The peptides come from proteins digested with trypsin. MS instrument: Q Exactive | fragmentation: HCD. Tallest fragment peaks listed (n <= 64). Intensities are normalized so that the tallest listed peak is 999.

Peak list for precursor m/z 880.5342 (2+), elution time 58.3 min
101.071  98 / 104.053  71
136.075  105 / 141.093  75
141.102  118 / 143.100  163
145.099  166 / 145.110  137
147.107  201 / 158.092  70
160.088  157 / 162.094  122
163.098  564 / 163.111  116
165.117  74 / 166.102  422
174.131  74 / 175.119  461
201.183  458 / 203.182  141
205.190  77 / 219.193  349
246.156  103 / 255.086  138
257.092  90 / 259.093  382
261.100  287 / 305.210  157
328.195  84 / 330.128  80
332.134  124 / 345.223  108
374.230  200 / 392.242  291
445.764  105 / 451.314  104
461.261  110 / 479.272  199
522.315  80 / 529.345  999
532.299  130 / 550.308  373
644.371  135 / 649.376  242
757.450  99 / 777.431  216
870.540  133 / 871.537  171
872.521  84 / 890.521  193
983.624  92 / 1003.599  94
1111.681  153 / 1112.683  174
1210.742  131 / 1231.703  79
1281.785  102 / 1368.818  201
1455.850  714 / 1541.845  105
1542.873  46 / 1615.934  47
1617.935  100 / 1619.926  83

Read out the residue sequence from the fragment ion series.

Precursor: m/z 880.5342; charge: 2+; neutral mass: 1759.054 Da.

Here is the y series, read from the C-terminus and starting from water plus a proton (19.018):
y1 175.119: +156.101 = R
y2 246.156: +71.037 = A
y3 345.223: +99.067 = V
y5 529.345: +184.122 = a gap that fits A + L/I (order open)
y6 644.371: +115.026 = D
y7 757.450: +113.079 = L/I
y8 870.540: +113.090 = L/I
y9 983.624: +113.084 = L/I
y10 1111.681: +128.057 = Q
y11 1210.742: +99.061 = V
y12 1281.785: +71.043 = A
y13 1368.818: +87.033 = S
Gap from the last y ion to MH+: 391.24 = S with the terminal +304.21

b ladder, read from the N-terminal end, beginning with a proton (1.007):
b1 392.242: +391.235 = S with the terminal +304.21
b2 479.272: +87.030 = S
b3 550.308: +71.036 = A
b4 649.376: +99.068 = V
b5 777.431: +128.055 = Q
b6 890.521: +113.090 = L/I
b7 1003.599: +113.078 = L/I
b9 1231.703: +228.104 = a gap that fits D + L/I, or E + V, or M + P, or N + N (order open)

These singly charged ions give only part of the sequence: [iTRAQ8plex]-SSAVQLLLD[184.122 Da]VAR. L stands for leucine or isoleucine, which have the same mass.

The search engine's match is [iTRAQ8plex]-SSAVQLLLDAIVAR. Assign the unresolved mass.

184.122 Da is AI, whose residues add up to 184.121.
The peptide's calculated mass is 1759.051 Da.

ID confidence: secure
Peak identities: 175.12 y1; 246.16 y2; 345.22 y3; 529.35 y5; 644.37 y6; 757.45 y7; 870.54 y8; 983.62 y9; 1111.68 y10; 1210.74 y11; 1281.79 y12; 1368.82 y13; 392.24 b1; 479.27 b2; 550.31 b3; 649.38 b4; 777.43 b5; 890.52 b6; 1003.60 b7; 1231.70 b9; 158.09 y1-NH3; 328.20 y3-NH3; 461.26 b2-H2O; 532.30 b3-H2O; 872.52 b6-H2O; 522.32 a3; 871.54 precursor-H2O(2+); 101.07 imm. Q; 305.21 tag ion; 1112.68 y10 13C